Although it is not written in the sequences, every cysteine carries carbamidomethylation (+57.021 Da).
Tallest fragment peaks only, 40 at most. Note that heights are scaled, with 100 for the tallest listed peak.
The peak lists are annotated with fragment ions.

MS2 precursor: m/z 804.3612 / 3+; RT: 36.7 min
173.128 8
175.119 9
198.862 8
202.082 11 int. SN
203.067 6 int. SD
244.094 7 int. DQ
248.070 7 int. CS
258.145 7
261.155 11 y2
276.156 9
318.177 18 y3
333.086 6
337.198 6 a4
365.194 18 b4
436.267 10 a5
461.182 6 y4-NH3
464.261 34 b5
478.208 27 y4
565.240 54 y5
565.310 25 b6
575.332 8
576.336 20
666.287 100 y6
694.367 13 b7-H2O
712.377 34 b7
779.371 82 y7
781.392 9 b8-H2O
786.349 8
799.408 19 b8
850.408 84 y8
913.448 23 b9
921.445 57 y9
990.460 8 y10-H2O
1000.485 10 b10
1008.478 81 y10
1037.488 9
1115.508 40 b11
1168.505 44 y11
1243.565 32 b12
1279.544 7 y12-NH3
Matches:
1. GVAHVTFSNSDQCSAALTSCGNK	almost certain
Mods: only the fixed ones | Molecular formula: C97H155N31O37S2 | Precursor mass error: -1.0 ppm | Matched intensity: 90% | Bond coverage: 18 of 22 | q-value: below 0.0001 | Residues whose order the peaks leave open: G1-H4, N22-K23

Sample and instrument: Sample source (organism): Schistosoma mansoni. Conditions of this sample: material: esophageal fragment; time: adult, 45 days after mouse infection. Cleavage enzyme: trypsin.